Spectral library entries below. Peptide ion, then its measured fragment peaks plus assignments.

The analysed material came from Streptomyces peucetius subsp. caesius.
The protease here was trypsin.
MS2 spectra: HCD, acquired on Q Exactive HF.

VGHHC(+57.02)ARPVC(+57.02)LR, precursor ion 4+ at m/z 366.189
110.072(61%) = immonium H
112.087(6%) = immonium R-NH3
122.071(20%)
129.103(38%) = a2
130.086(17%)
147.113(14%)
150.066(10%)
167.093(32%) = internal GH-CO
175.119(30%) = y1
178.062(36%)
195.088(60%) = internal GH
225.002(14%)
226.155(7%)
293.189(11%)
298.097(9%) = internal HC(+57.02)
301.505(8%)
303.202(7%)
314.137(12%)
385.220(13%)
390.200(16%) = y9+++
418.225(9%)
427.232(9%)
435.885(13%) = y10+++
436.243(9%)
443.214(36%)
448.239(6%) = y3
454.893(11%) = y11+++
455.228(11%) = y11+++ M+1
462.767(8%)
486.269(12%)
493.275(5%)
514.261(12%)
516.267(31%) = y8++
539.802(7%)
571.283(20%)
576.281(14%) = y9-NH3++
584.796(100%) = y9++
644.354(21%) = y5
685.364(9%)
1015.502(7%)
Posterior probability: 0.99

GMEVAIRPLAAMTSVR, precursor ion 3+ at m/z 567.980
120.081(55%)
129.102(38%)
136.076(65%)
143.118(31%) = internal VA-CO
158.093(13%) = y1-NH3
159.113(12%)
161.074(86%) = a2
171.113(16%) = internal VA
175.119(68%) = y1
183.113(23%)
183.149(29%) = internal PL-CO
185.165(41%)
187.145(12%)
189.069(53%) = b2
197.129(12%)
201.123(25%)
211.145(19%) = internal PL
213.160(15%)
224.352(17%)
235.145(14%)
265.119(12%)
288.203(11%)
318.111(27%) = b3
341.230(14%) = internal AIR
462.268(20%) = y4
572.353(17%)
602.331(12%)
607.858(34%) = y11++
643.376(100%) = y12++
692.909(68%) = y13++
715.416(21%)
735.384(14%) = y7
748.422(16%) = y14-H2O++
757.428(80%) = y14++
766.426(12%)
819.447(45%)
913.492(12%)
925.553(24%)
945.520(48%) = y9
1084.594(11%) = y10-NH3
Posterior probability: 0.99

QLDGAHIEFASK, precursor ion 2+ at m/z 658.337
110.072(35%) = immonium H
120.081(17%) = immonium F
129.103(100%) = y1-H2O
130.087(37%) = y1-NH3
141.066(12%)
147.113(43%) = y1
175.119(28%)
196.145(28%)
197.129(56%)
214.155(50%) = a2
216.135(21%) = y2-H2O
224.140(14%) = b2-H2O
225.123(18%) = b2-NH3
234.144(58%) = y2
301.495(18%)
305.182(19%) = y3
339.166(21%) = b3-H2O
340.152(12%) = b3-NH3
397.173(13%) = b4-NH3
416.224(19%) = y7++
452.252(19%) = y4
480.254(13%) = y9++
577.273(14%)
581.293(25%) = y5
603.317(12%)
605.267(39%) = b6-NH3
623.283(14%)
649.330(33%) = prec-H2O++
649.827(51%) = prec-NH3++
690.373(12%)
694.377(30%) = y6
718.351(14%) = b7-NH3
773.414(13%)
831.439(23%) = y7
846.405(13%) = b8-H2O
847.396(30%) = b8-NH3
959.505(20%) = y9
960.525(12%)
994.471(15%) = b9-NH3
1074.513(28%) = y10
Posterior probability: 0.99

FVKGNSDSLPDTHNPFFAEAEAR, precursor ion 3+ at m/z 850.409
175.119(10%) = y1
200.140(25%)
218.151(5%)
219.149(26%) = a2
228.135(36%)
239.114(13%) = internal TH
246.156(22%) = y2
247.141(5%) = b2
252.110(7%) = internal HN
317.218(6%)
327.203(7%)
353.157(9%) = internal THN
432.255(6%)
446.238(12%) = y4
499.253(11%)
502.224(5%)
534.218(6%)
565.237(12%) = internal PDTHN
575.276(5%) = y5
633.278(5%)
633.790(8%)
646.316(13%) = y6
695.330(6%) = y12++
702.343(11%)
737.414(5%)
793.384(19%) = y7
801.371(10%) = y14++
914.424(7%)
940.453(8%) = y8
948.482(5%) = b9
990.545(7%)
1015.464(5%)
1037.506(100%) = y9
1087.987(5%) = y20++
1089.621(10%)
1151.551(29%) = y10
1288.611(5%) = y11
1374.751(15%)
1473.822(9%)
1601.735(15%) = y14
Posterior probability: 0.99

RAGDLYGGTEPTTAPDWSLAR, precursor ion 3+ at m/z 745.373
171.113(12%) = internal PT-CO
175.119(21%) = y1
181.097(10%) = internal PT-H2O
185.092(10%) = internal PD-CO
198.088(16%)
199.108(11%) = internal PT
201.124(15%) = internal SL
213.087(13%) = internal PD
232.140(32%)
264.134(25%)
282.145(18%)
339.204(10%)
347.169(8%)
400.194(25%) = b4
422.719(17%) = y7++
501.737(8%) = b10-H2O++
513.281(20%) = b5
573.264(28%)
632.352(53%) = y5
676.340(24%) = b6
687.306(25%)
717.366(13%)
733.364(10%) = b7
747.383(15%) = y6
786.377(17%)
787.369(8%)
790.389(14%) = b8
844.432(100%) = y7
857.414(17%)
863.443(8%) = a9
873.422(17%) = b9-H2O
891.431(15%) = b9
915.467(23%) = y8
992.478(29%) = a10
1004.480(29%)
1016.517(25%) = y9
1020.475(76%) = b10
1117.561(13%) = y10
1132.541(10%)
1214.620(34%) = y11
Posterior probability: 0.90